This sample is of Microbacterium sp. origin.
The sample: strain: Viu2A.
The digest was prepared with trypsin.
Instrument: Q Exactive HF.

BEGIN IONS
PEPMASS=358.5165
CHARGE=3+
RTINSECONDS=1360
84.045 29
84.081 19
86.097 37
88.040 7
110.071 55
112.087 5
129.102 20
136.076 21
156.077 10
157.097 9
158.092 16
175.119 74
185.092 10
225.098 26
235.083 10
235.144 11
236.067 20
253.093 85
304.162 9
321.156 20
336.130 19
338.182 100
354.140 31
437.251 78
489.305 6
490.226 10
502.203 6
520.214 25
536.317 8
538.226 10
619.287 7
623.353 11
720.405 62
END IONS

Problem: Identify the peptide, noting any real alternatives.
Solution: TDHPSVVYR [confident]

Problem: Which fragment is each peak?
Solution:
m/z 88.040: immonium D
m/z 110.071: immonium H
m/z 112.087: immonium R-NH3
m/z 136.076: immonium Y
m/z 157.097: internal PS-CO
m/z 158.092: y1-NH3
m/z 175.119: y1
m/z 185.092: internal PS
m/z 225.098: internal DH-CO
m/z 253.093: internal DH
m/z 321.156: y2-NH3
m/z 336.130: b3-H2O
m/z 338.182: y2
m/z 354.140: b3
m/z 437.251: y3
m/z 520.214: b5-H2O
m/z 536.317: y4
m/z 538.226: b5
m/z 619.287: b6-H2O
m/z 623.353: y5
m/z 720.405: y6

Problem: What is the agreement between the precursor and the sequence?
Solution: The error is -2.3 ppm, given a calculated m/z of 358.5173.

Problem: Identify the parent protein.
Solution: Ribosome hibernation promoting factor (hpf, A0A4Y3QGM4, Microbacterium testaceum), residues 189 to 197; number of other genes with the same peptide: 2.

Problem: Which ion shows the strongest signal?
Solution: The annotation at m/z 338.182 is y2, which stands for the last 2 residues (YR), charge 1+.

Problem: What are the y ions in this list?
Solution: y1, y2, y3, y4, y5 and y6.